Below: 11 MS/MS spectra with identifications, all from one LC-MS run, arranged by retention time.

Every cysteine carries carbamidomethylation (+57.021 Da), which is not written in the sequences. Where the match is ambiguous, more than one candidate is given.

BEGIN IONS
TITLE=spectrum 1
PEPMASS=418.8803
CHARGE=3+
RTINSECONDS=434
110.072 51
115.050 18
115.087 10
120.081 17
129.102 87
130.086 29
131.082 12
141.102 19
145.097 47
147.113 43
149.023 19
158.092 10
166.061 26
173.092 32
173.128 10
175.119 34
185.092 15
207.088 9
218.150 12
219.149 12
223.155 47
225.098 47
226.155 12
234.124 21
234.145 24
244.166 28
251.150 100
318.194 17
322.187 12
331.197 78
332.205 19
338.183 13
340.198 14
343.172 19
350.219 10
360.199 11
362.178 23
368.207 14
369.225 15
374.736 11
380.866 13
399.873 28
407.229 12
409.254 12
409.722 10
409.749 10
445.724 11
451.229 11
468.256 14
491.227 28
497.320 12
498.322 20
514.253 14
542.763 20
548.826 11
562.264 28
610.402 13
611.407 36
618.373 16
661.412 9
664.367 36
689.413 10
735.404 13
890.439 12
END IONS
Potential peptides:
1. LHAEK[GG]ACPSK 0.99
Fragment ions: imm. H = 110.07, y1-H2O = 129.10, y1-NH3 = 130.09, y1 = 147.11, a2 = 223.16, y2 = 234.15, b2 = 251.15, b3 = 322.19, y3 = 331.20, b5-H2O++ = 338.18, b4 = 451.23, y4 = 491.23, y5 = 562.26

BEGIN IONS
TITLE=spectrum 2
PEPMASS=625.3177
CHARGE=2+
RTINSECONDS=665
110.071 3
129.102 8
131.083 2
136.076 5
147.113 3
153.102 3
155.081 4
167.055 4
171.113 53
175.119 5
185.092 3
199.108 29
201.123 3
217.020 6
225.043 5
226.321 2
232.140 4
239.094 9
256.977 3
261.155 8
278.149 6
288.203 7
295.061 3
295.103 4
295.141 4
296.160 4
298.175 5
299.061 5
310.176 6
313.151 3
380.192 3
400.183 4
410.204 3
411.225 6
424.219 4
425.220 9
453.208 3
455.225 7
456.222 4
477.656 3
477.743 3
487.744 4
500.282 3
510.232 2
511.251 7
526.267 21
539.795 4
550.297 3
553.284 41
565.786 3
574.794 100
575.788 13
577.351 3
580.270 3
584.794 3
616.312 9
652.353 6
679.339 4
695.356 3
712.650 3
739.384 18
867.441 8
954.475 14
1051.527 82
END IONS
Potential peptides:
1. TPPSQSVPSHGR 0.99
Fragment ions: imm. H = 110.07, a2 = 171.11, y1 = 175.12, int PS = 185.09, b2 = 199.11, y2 = 232.14, b3-H2O = 278.15, int PSQ-H2O = 295.14, b3 = 296.16, int PSQ = 313.15, int PSQS = 400.18, int PPSQ = 410.20, y8-H2O++ = 425.22, y9++ = 477.74, b5 = 511.25, y10++ = 526.27, y5 = 553.28, y11-H2O++ = 565.79, y11++ = 574.79, b6-H2O = 580.27, prec-H2O++ = 616.31, y6 = 652.35, b7-H2O = 679.34, y7 = 739.38, y8 = 867.44, y9 = 954.48, y10 = 1051.53

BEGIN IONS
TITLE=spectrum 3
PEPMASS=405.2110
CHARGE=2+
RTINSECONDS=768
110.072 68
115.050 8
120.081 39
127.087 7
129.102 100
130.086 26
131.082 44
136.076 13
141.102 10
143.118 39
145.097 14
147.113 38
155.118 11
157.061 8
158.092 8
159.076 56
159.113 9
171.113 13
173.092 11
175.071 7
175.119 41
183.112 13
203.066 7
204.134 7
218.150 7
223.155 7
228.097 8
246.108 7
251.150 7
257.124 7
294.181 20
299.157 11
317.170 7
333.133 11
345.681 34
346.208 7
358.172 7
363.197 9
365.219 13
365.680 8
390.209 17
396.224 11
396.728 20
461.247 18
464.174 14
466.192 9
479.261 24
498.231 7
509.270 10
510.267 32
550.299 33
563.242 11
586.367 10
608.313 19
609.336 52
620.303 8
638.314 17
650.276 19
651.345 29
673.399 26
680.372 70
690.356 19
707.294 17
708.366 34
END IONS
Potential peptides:
1. TGTANAFK 0.99
Fragment ions: imm. F = 120.08, y1-H2O = 129.10, y1-NH3 = 130.09, a2 = 131.08, y1 = 147.11, b2 = 159.08, int ANA = 257.12, y2 = 294.18, y6-H2O++ = 317.17, y7-H2O++ = 345.68, int TANA = 358.17, y3 = 365.22, y4-H2O = 461.25, y4 = 479.26, b6-H2O = 498.23, y5 = 550.30, y6 = 651.35, y7-H2O = 690.36, y7 = 708.37
Likely also present: KAVFSTR [z=2] - y1 = 175.12, y3 = 363.20, y4 = 510.27, y5 = 609.34, y6 = 680.37

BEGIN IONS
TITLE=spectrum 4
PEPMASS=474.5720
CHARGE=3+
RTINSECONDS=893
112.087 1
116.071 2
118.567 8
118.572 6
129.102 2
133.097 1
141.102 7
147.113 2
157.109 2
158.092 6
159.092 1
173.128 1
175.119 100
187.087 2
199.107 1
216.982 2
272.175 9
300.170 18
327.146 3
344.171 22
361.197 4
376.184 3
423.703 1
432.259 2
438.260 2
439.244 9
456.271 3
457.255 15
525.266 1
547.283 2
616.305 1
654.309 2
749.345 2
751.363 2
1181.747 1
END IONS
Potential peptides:
1. NQK[GG]VSPESQYK 0.90
Fragment ions: y1-H2O = 129.10, y1 = 147.11, y6++ = 376.18, a3 = 457.26, y4 = 525.27, y5 = 654.31, y6 = 751.36

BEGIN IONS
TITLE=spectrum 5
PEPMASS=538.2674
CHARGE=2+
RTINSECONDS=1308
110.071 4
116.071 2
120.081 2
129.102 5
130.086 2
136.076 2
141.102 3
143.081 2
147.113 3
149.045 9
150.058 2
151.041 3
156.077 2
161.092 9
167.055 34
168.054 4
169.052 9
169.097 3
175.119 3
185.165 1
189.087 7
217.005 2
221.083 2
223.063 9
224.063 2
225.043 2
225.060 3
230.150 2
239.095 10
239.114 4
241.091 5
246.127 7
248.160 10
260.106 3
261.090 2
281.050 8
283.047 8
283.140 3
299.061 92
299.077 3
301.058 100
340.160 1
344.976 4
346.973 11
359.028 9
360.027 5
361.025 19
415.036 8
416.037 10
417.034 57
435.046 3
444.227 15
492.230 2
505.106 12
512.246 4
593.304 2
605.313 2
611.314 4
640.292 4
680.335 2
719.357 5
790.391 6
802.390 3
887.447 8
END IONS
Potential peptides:
1. TSPANLEDTK 0.90
Fragment ions: y1-H2O = 129.10, y1-NH3 = 130.09, y1 = 147.11, a2 = 161.09, b2 = 189.09, y2-H2O = 230.15, y2 = 248.16, y8++ = 444.23, y4 = 492.23, y5 = 605.31, y6 = 719.36, y7 = 790.39, y8 = 887.45

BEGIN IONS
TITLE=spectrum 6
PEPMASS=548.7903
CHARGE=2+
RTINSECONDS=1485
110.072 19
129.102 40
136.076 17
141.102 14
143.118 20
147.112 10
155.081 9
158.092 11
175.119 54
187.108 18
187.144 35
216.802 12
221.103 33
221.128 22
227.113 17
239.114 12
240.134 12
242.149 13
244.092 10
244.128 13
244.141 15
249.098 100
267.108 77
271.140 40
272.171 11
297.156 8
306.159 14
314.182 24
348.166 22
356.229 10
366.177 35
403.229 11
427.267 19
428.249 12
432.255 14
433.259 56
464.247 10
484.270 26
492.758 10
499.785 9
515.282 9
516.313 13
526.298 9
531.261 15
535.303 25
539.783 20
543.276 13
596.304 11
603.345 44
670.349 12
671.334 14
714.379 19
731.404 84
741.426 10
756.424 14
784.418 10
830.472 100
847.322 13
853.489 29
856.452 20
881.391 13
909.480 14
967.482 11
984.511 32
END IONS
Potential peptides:
1. EHVQSLVER 0.99
Fragment ions: imm. H = 110.07, y1-NH3 = 158.09, y1 = 175.12, a2 = 239.11, b2-H2O = 249.10, b2 = 267.11, b3-H2O = 348.17, b3 = 366.18, y3 = 403.23, int VQSL = 428.25, y8++ = 484.27, y4 = 516.31, prec-H2O++ = 539.78, y5 = 603.35, y6-NH3 = 714.38, y6 = 731.40, y7 = 830.47

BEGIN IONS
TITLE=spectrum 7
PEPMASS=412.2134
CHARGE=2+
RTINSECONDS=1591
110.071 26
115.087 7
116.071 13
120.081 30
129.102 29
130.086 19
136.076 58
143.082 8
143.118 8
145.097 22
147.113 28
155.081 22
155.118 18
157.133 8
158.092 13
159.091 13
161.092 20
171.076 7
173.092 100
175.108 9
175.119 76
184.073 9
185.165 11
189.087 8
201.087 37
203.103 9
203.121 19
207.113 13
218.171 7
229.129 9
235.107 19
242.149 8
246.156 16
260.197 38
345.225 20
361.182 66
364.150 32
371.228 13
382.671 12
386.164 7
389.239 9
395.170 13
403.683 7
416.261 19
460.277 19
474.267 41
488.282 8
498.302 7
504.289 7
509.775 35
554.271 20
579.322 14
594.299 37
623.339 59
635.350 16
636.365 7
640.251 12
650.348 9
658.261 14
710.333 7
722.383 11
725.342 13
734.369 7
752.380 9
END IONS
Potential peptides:
1. AEYAELK 0.99
Fragment ions: y1-H2O = 129.10, y1-NH3 = 130.09, imm. Y = 136.08, y1 = 147.11, a2 = 173.09, b2 = 201.09, y2 = 260.20, b3 = 364.15, y3-H2O = 371.23, y3 = 389.24, y4 = 460.28, y5 = 623.34, y6-H2O = 734.37, y6 = 752.38

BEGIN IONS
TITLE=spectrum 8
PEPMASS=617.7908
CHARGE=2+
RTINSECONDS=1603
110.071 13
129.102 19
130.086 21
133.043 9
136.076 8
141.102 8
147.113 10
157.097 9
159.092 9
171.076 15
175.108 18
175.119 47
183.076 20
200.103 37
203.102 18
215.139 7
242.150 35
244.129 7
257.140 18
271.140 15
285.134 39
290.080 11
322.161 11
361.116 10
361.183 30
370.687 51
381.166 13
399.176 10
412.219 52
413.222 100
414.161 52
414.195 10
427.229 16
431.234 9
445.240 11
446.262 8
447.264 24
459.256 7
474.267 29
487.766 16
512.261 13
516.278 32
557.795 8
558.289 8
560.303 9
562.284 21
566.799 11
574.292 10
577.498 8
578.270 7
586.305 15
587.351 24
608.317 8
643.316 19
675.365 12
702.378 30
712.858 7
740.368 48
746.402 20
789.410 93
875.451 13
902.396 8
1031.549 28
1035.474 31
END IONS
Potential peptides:
1. AQCEALSDNVK 0.90
Fragment ions: y1-H2O = 129.10, y1-NH3 = 130.09, imm. C(cam) = 133.04, y1 = 147.11, b2-NH3 = 183.08, b2 = 200.10, y5 = 562.28, y6 = 675.37, y7 = 746.40, y8 = 875.45, y9 = 1035.47

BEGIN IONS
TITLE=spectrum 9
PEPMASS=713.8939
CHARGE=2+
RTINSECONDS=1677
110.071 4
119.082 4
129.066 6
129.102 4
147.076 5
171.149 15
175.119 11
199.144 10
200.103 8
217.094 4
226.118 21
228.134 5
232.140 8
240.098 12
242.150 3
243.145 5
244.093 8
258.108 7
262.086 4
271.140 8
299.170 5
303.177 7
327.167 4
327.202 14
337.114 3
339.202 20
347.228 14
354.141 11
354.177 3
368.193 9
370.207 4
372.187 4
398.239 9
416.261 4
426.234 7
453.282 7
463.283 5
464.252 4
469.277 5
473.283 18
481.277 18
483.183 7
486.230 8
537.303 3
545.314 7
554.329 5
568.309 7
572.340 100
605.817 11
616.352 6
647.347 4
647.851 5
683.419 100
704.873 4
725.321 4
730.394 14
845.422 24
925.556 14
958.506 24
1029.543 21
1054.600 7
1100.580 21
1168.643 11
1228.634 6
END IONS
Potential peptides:
1. VVQAALDNAAK[GG]GR 0.99
Fragment ions: a2 = 171.15, y1 = 175.12, b2 = 199.14, y2 = 232.14, int QAA = 271.14, int VQA = 299.17, b3 = 327.20, int VQAA = 370.21, b4 = 398.24, b5 = 469.28, y4 = 545.31, y11-H2O++ = 605.82, y5 = 616.35, y6 = 730.39, y7 = 845.42, y8 = 958.51, y9 = 1029.54, y10 = 1100.58, y11 = 1228.63

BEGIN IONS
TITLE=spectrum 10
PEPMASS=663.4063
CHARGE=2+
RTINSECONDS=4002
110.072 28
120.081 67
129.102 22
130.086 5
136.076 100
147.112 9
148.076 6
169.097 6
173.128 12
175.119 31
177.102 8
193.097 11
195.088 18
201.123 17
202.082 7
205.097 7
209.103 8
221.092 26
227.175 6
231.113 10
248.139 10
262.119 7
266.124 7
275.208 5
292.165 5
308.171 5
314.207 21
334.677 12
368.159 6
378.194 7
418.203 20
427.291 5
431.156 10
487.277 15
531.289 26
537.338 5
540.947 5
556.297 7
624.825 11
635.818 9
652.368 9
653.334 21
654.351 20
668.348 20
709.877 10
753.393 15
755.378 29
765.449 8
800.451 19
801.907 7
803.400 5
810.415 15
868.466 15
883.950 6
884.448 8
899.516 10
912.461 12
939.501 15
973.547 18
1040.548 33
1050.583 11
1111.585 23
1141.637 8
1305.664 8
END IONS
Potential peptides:
1. SLLIVPDKEALK 0.90
Fragment ions: y1-H2O = 129.10, y1-NH3 = 130.09, y1 = 147.11, a2 = 173.13, b2 = 201.12, b3 = 314.21, b4 = 427.29, y7 = 800.45, y8 = 899.52
Likely also present: YGFNSLGHATALSHIQDR [z=3] - y1 = 175.12, b2 = 221.09, b3 = 368.16, y3 = 418.20, y4 = 531.29, y5 = 668.35, y6 = 755.38, y7 = 868.47, y8 = 939.50, y9 = 1040.55, y10 = 1111.59, y12 = 1305.66

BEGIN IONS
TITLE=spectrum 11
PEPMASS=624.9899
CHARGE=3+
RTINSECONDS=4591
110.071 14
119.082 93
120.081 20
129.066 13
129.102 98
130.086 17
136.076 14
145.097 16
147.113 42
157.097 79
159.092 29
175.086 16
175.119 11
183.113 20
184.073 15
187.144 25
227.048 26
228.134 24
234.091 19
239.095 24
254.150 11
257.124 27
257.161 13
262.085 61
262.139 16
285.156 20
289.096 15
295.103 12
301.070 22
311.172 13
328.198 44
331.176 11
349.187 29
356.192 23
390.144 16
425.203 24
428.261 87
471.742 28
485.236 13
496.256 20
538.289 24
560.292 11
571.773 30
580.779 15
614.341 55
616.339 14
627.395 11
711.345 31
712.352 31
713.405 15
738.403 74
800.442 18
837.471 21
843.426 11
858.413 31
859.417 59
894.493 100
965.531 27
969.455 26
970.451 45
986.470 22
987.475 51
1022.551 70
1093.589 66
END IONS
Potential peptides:
1. TLHAHLGPDMSVWPVGR 0.90
Fragment ions: imm. H = 110.07, imm. W = 159.09, y1 = 175.12, a2 = 187.14, y4 = 428.26, b9++ = 471.74, b5 = 560.29, b11-H2O++ = 571.77, b11++ = 580.78, y5 = 614.34, y6 = 713.41, y7 = 800.44
Likely also present: GVAGAGVLSLYDK [z=2] - y1 = 147.11, b2 = 157.10, b3 = 228.13, y2 = 262.14, b4 = 285.16, b5 = 356.19, y3 = 425.20, y4 = 538.29, y6 = 738.40, y7 = 837.47, y8 = 894.49, y9 = 965.53, y10 = 1022.55, y11 = 1093.59

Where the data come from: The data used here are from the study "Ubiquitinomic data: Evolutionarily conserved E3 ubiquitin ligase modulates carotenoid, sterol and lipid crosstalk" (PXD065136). Sample origin: Phaffia rhodozyma. Recorded for this sample: strain: CBS 6938; material: cells; time: 12 h culture; extract: K-ε-GG ubiquitin remnant peptide enrichment. Digestion was done with trypsin. Mass spectrometer: Q Exactive HF-X. Fragmentation method: HCD.